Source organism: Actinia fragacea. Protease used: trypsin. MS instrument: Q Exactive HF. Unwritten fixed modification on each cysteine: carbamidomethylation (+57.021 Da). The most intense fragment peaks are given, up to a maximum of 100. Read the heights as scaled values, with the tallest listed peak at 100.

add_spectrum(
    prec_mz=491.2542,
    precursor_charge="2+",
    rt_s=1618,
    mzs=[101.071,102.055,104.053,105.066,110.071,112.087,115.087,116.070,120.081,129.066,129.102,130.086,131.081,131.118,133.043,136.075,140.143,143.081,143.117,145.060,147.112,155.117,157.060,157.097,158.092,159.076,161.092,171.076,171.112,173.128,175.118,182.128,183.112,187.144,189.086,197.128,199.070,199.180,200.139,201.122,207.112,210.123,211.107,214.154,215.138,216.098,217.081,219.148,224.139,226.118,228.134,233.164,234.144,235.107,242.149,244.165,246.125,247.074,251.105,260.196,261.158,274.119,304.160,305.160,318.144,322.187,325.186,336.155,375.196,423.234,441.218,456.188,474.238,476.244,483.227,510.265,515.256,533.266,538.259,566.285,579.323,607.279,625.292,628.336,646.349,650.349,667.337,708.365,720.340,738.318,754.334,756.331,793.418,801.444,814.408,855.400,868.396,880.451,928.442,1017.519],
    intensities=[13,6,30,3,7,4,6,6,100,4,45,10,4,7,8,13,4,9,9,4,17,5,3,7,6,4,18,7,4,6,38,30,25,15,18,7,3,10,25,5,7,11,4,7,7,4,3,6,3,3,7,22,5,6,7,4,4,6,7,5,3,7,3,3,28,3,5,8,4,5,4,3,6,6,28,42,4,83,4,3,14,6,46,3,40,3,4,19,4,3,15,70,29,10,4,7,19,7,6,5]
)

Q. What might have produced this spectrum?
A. TSFIGTAER
Certainty: 99%
Next best: n/a

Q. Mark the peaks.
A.
102.055 immonium E
112.087 immonium R-NH3
120.081 immonium F
158.092 y1-NH3+
161.092 a2+
171.076 b2-H2O+
175.118 y1+
189.086 b2+
304.160 y2+
318.144 b3-H2O+
336.155 b3+
375.196 y3+
476.244 y4+
515.256 y5-H2O+
533.266 y5+
628.336 y6-H2O+
646.349 y6+
793.418 y7+
880.451 y8+

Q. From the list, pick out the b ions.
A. b2 and b3.